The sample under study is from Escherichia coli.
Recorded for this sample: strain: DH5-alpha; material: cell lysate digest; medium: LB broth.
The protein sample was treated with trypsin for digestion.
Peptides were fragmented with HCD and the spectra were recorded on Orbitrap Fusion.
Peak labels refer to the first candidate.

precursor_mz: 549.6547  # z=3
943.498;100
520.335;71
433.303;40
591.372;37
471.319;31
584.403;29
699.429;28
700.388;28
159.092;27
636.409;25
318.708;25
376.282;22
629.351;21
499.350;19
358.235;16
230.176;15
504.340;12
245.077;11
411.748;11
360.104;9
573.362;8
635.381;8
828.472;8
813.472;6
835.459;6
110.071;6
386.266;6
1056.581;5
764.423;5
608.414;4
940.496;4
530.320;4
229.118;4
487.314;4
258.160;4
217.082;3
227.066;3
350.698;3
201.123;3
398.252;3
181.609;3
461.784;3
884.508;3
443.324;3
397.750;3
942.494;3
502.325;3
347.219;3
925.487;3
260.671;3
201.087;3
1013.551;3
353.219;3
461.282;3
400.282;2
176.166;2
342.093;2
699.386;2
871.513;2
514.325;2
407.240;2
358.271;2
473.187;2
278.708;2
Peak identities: 376.282 is y1; 433.303 is y2; 520.335 is y3; 260.671 is y3 2+; 591.372 is y4; 358.235 is b1; 471.319 is b2; 584.403 is b3; 699.429 is b4; 828.472 is b5; 943.498 is b6; 1056.581 is b7; 358.271 is y1-H2O; 502.325 is y3-H2O; 573.362 is y4-H2O; 925.487 is b6-H2O; 443.324 is a2
Potential peptides:
1) [TMT6plex]-QIIDEDLASGK[TMT6plex]: high
PTMs: a TMT 6/10/11-plex tag on the N-terminus and a TMT 6/10/11-plex tag on K11; Calculated mass: 1645.9292 Da; Mass error: +7.9 ppm; Matched intensity: 55%; Backbone bonds with an ion: 10 of 10; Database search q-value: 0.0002; Protein match: Glutamine--tRNA ligase (glnS, Q8X9H8); Protein positions: 14-24; Neutral mass: 1645.942 Da; Order not fixed by the main ion series: none